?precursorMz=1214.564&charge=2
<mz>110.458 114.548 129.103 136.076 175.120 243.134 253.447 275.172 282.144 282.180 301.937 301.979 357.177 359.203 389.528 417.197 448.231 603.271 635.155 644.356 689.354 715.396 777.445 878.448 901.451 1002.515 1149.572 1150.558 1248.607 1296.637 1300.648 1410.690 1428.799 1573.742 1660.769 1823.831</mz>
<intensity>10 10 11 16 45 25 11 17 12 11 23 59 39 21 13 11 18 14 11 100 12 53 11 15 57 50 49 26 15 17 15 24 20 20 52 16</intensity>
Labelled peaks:
y1 +R	175.120
y3 +C(cam)L	448.231
y5 +PV	644.356
y6 +A	715.396
y8 +GE	901.451
y9 +T	1002.515
y10 +F	1149.572
y11 +F	1296.637
y12 +N	1410.690
y13 +Y	1573.742
y14 +S	1660.769
y15 +Y	1823.831
b2 +LE	243.134
b3 +N	357.177
Imm-Y	136.076
Putative IDs:
- LENFTYSYNFFTGEAPVC(cam)LR (high)
Calculated mass: 2427.1205 Da; Bonds covered: 14 of 19; Neutral mass: 2427.113 Da; Order not fixed by the main ion series: L1-E2, F4-T5, G13-E14, P16-V17, C18-L19

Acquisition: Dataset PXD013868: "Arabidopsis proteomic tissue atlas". Organism: Arabidopsis thaliana. Sample conditions: strain: Columbia-0; genotype: wild type. Enzyme used for proteolysis: trypsin. The mass spectrometer used was Q Exactive HF, with HCD as the fragmentation method.